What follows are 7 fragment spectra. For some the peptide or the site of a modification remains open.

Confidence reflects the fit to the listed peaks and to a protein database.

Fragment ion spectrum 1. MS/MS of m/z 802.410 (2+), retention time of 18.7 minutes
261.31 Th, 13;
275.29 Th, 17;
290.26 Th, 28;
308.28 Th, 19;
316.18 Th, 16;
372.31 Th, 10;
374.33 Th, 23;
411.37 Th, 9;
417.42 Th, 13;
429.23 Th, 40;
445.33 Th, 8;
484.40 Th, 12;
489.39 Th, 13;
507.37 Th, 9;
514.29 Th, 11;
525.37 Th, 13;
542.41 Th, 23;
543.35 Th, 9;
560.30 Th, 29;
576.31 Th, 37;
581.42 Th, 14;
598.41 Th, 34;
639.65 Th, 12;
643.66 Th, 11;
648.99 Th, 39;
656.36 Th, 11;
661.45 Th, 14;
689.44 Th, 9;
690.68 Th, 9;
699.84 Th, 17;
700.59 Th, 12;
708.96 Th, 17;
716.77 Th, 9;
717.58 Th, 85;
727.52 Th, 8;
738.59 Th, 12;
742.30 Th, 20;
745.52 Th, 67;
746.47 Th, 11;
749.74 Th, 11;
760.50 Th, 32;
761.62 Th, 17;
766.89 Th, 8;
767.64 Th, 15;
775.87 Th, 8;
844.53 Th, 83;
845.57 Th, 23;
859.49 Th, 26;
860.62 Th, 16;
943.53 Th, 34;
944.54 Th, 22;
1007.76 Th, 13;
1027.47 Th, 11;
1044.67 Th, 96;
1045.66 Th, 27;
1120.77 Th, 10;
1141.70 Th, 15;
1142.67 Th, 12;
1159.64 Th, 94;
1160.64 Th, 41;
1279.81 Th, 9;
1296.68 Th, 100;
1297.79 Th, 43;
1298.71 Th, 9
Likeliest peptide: GLHHDTVVFNGQNR[Label:13C(6)15N(4)], 99%
Calculated mass: 1602.7891 Da
Residues whose order the peaks leave open: G1-L2, G11-R14
Peak assignments: y4 at 484.40; y5 at 598.41; y6 at 745.52; y7 at 844.53; y8 at 943.53; y9 at 1044.67; y10 at 1159.64; y11 at 1296.68; y11++ at 648.99; y12++ at 717.58; b3 at 308.28; b4 at 445.33; b5 at 560.30; b6 at 661.45; b7 at 760.50; b8 at 859.49; b10 at 1120.77; y6-H2O at 727.52; y10-H2O at 1141.70; b3-H2O at 290.26; b5-H2O at 542.41; a4 at 417.42; b5-H2O M+1 at 543.35; y6 M+1 at 746.47; b7 M+1 at 761.62; y7 M+1 at 845.57; b8 M+1 at 860.62; y8 M+1 at 944.54; y9 M+1 at 1045.66; y10 M+1 at 1160.64; y11 M+1 at 1297.79

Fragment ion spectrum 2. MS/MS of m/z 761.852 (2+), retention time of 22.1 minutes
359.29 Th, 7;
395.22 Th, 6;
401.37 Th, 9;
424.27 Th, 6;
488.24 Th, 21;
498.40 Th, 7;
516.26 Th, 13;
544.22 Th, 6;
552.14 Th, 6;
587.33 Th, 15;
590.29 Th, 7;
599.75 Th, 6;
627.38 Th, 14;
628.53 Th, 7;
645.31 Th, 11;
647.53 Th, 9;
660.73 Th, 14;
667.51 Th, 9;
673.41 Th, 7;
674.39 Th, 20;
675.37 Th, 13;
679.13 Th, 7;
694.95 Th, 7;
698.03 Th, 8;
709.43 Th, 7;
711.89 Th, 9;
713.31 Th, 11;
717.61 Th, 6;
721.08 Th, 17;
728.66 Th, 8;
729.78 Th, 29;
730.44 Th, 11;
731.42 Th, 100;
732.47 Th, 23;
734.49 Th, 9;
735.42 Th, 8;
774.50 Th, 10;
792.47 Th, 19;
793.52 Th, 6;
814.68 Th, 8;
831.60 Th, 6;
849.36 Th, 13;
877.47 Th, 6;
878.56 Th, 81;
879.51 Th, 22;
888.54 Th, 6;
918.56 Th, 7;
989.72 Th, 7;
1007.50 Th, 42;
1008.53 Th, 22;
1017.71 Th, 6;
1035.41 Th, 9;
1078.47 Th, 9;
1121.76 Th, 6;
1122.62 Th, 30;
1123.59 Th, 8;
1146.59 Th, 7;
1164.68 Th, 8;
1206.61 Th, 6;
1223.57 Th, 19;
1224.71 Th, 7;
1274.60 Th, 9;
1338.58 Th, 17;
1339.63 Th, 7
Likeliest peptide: LADTDEFGSVEGM[Oxidation]K[Label:13C(6)15N(2)], 99%
Calculated mass: 1521.6748 Da
Residues whose order the peaks leave open: L1-A2, G12-K14
Peak assignments: y3 at 359.29; y4 at 488.24; y5 at 587.33; y6 at 674.39; y7 at 731.42; y8 at 878.56; y9 at 1007.50; y10 at 1122.62; y11 at 1223.57; y12 at 1338.58; b4 at 401.37; b5 at 516.26; b6 at 645.31; b7 at 792.47; b8 at 849.36; b10 at 1035.41; b11 at 1164.68; y7-H2O at 713.31; y11-NH3 at 1206.61; b5-H2O at 498.40; b6-H2O at 627.38; b9-H2O at 918.56; b11-H2O at 1146.59; b6-H2O M+1 at 628.53; y7 M+1 at 732.47; b7 M+1 at 793.52; y8 M+1 at 879.51; y9 M+1 at 1008.53; y10 M+1 at 1123.59; y11 M+1 at 1224.71; y12 M+1 at 1339.63

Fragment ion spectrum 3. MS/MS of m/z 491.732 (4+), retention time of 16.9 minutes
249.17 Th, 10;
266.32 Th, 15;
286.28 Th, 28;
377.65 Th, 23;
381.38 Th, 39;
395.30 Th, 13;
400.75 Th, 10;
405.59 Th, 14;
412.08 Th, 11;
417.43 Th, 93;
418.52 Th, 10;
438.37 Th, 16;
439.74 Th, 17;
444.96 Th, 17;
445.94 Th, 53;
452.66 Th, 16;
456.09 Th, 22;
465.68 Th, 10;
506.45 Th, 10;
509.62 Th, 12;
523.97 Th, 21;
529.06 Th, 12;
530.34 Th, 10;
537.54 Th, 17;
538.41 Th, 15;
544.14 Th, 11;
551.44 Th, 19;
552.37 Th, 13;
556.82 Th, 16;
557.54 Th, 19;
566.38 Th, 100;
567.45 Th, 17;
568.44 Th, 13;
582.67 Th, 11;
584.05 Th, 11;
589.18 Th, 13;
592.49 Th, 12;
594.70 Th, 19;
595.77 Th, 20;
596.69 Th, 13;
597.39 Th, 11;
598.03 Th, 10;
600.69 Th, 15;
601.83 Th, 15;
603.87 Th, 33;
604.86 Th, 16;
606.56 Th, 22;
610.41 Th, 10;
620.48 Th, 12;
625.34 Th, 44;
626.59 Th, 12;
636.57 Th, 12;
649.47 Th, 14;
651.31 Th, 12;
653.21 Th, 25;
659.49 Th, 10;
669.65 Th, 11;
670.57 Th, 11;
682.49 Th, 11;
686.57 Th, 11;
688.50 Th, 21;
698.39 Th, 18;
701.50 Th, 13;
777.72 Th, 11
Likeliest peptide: no confident match

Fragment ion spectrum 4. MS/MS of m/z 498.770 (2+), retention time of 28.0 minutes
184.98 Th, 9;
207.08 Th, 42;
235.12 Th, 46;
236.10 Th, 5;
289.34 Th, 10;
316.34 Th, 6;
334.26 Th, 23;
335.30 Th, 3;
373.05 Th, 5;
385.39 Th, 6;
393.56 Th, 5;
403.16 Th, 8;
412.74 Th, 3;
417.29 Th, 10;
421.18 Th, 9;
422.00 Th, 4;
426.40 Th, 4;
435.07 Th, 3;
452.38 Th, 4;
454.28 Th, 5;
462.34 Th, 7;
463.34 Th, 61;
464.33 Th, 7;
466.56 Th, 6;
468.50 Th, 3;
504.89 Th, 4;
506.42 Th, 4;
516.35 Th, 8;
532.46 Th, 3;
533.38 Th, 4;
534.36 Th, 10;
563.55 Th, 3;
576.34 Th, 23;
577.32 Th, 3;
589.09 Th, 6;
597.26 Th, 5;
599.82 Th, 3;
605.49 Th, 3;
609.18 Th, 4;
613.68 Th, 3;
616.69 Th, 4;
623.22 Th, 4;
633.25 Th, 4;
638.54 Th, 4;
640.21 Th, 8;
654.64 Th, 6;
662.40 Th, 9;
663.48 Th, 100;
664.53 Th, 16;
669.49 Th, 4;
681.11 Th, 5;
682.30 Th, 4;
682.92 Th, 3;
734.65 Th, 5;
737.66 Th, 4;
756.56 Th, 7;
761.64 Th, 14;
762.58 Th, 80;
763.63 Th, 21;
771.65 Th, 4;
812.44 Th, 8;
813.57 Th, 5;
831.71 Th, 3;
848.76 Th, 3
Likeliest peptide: AYVSLFMR[Label:13C(6)15N(4)], 99%
Calculated mass: 995.5138 Da
Residues whose order the peaks leave open: A1-Y2, F6-M7
Peak assignments: y3 at 463.34; y4 at 576.34; y5 at 663.48; y6 at 762.58; b2 at 235.12; b3 at 334.26; b4 at 421.18; b5 at 534.36; b7 at 812.44; b4-H2O at 403.16; b5-H2O at 516.35; a2 at 207.08; y3 M+1 at 464.33; y4 M+1 at 577.32; y5 M+1 at 664.53; y6 M+1 at 763.63; b7 M+1 at 813.57

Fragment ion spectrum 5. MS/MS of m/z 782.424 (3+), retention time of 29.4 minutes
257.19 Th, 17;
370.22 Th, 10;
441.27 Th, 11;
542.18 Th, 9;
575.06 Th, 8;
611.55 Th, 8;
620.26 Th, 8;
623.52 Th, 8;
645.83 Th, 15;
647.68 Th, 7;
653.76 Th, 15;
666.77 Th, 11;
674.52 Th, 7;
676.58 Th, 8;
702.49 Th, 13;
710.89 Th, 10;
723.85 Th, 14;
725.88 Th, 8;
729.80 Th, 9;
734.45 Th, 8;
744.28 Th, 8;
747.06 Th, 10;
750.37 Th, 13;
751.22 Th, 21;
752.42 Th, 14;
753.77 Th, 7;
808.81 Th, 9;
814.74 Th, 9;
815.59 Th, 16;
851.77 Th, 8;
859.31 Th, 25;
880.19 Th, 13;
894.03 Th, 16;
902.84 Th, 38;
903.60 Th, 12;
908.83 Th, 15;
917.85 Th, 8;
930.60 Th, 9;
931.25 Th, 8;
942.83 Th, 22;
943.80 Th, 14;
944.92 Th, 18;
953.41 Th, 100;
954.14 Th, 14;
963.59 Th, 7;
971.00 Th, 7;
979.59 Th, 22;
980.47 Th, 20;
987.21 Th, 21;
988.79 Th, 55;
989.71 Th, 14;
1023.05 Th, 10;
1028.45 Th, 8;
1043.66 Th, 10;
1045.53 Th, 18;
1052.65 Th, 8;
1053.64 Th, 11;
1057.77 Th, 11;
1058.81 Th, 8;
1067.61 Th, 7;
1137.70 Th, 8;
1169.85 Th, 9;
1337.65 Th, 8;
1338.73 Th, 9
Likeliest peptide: [Formyl]-MPLATSTDHGHNLQTVQLLIK, 75%
Peak assignments: y7 at 814.74; y8 at 942.83; y10 at 1169.85; y13++ at 751.22; y15++ at 859.31; y16++ at 902.84; y17++ at 953.41; y18++ at 988.79; y19++ at 1045.53; b2 at 257.19; b3 at 370.22; b4 at 441.27; b5 at 542.18; b12++ at 645.83; b13++ at 702.49; b17++ at 930.60; b18++ at 987.21; b19++ at 1043.66; y8 M+1 at 943.80

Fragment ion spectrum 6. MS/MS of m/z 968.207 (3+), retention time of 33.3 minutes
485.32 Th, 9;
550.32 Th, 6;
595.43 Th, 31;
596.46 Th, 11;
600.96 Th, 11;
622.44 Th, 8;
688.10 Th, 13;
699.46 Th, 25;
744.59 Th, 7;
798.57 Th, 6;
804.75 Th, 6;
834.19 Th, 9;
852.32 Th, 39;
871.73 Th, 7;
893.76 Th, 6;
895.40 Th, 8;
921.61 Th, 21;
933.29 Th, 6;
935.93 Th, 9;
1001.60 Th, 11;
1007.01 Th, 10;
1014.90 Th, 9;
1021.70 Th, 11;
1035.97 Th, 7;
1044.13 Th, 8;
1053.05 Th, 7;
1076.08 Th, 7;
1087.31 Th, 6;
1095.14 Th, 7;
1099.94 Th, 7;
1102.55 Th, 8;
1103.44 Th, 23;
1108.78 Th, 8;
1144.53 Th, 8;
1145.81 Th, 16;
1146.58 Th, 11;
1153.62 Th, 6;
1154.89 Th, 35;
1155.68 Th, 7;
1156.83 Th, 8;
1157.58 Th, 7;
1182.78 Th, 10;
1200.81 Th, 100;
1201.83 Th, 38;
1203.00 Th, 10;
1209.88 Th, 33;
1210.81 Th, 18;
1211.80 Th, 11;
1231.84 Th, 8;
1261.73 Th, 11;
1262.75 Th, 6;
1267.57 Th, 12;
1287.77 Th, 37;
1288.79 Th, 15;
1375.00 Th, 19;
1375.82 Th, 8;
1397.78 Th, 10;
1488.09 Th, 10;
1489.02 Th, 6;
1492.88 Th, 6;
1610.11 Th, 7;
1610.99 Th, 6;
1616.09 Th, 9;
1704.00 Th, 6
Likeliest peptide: LPSALLPQTPGSVLLQSPFSAVTLDQSK[Label:13C(6)15N(2)], 99%
Calculated mass: 2901.5943 Da
Residues whose order the peaks leave open: L1-L6, P7-T9, P10-V13, P18-A21, T23-L24, D25-K28
Peak assignments: y4 at 485.32; y6 at 699.46; y7 at 798.57; y11++ at 600.96; y12 at 1287.77; y22++ at 1154.89; b6 at 595.43; b9 at 921.61; b13 at 1261.73; b14++ at 688.10; b15 at 1488.09; b15++ at 744.59; b16 at 1616.09; b17++ at 852.32; b24++ at 1209.88; y11-H2O at 1182.78; y13-H2O at 1397.78; b10-NH3 at 1001.60; b21-H2O++ at 1044.13; y22-H2O++ or b12-NH3 at 1145.81; y11 or b24-H2O++ at 1200.81; b25++ or y24++ at 1267.57; b27++ or b14 at 1375.00; b6 M+1 at 596.46; b13 M+1 at 1262.75; y12 M+1 at 1288.79; b15 M+1 at 1489.02

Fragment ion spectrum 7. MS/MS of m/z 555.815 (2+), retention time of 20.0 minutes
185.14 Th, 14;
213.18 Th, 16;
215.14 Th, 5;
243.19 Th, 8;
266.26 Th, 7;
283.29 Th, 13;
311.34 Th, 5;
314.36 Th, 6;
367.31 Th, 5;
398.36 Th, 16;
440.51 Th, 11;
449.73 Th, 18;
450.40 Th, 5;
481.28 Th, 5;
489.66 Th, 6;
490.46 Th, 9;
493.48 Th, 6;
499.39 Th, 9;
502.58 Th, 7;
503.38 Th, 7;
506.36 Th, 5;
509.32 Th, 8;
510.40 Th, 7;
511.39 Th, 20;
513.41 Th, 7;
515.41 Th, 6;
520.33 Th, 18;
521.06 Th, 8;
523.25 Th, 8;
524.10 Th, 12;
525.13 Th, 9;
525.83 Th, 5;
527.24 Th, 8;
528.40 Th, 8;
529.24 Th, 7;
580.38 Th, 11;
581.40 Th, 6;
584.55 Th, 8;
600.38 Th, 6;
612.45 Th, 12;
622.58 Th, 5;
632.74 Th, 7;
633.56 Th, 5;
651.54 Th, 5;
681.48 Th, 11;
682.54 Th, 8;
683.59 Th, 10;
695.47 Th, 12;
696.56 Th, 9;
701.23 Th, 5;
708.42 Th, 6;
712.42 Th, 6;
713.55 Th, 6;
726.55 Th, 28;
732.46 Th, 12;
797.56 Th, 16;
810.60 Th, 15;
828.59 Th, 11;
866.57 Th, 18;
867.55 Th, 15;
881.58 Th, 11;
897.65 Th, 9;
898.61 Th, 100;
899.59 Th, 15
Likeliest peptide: LVTANTIDQK[Label:13C(6)15N(2)], 99%
Calculated mass: 1109.6172 Da
Residues whose order the peaks leave open: L1-V2, Q9-K10
Peak assignments: y2 at 283.29; y3 at 398.36; y4 at 511.39; y5 at 612.45; y6 at 726.55; y7 at 797.56; y8 at 898.61; b2 at 213.18; b3 at 314.36; b5 at 499.39; b6 at 600.38; b7 at 713.55; b8 at 828.59; y2-NH3 at 266.26; y4-H2O at 493.48; y6-H2O at 708.42; y8-NH3 at 881.58; b4-H2O at 367.31; b7-H2O at 695.47; b8-H2O at 810.60; y8 M+1 at 899.59

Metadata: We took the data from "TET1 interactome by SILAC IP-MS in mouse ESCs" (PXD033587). Sample organism: Mus musculus. Sample conditions: material: embryonic stem cells; silac mix: empty vector IP (light) vs Tet1 FLAG IP (heavy). The peptides result from digestion with trypsin. Measured on LTQ Orbitrap Velos (CID). MS2 resolution: low (0.5 m/z tolerance).